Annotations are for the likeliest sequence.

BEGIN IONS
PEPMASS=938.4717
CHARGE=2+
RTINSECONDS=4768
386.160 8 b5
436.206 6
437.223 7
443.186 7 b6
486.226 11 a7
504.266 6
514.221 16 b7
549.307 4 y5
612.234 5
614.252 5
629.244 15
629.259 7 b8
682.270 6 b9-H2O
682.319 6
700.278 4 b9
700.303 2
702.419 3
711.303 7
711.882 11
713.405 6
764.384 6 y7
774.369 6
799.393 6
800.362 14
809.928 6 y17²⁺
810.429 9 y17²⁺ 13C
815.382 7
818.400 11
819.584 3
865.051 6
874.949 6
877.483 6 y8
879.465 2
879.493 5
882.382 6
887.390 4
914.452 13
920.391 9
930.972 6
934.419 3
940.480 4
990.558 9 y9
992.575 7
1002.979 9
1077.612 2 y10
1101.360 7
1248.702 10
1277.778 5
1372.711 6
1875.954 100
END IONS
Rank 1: GAEAGGADAVSLINTLTGMK (confidence 0.99)
Mods: none; Molecular formula: C78H134N22O29S; Precursor mass error: -6.4 ppm; Explained intensity: 23%; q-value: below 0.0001; Neutral mass: 1874.929 Da; Order taken from the database: G1-E3, A4-G5, N14-T15, L16-K20

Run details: Peptides were produced with trypsin as the protease.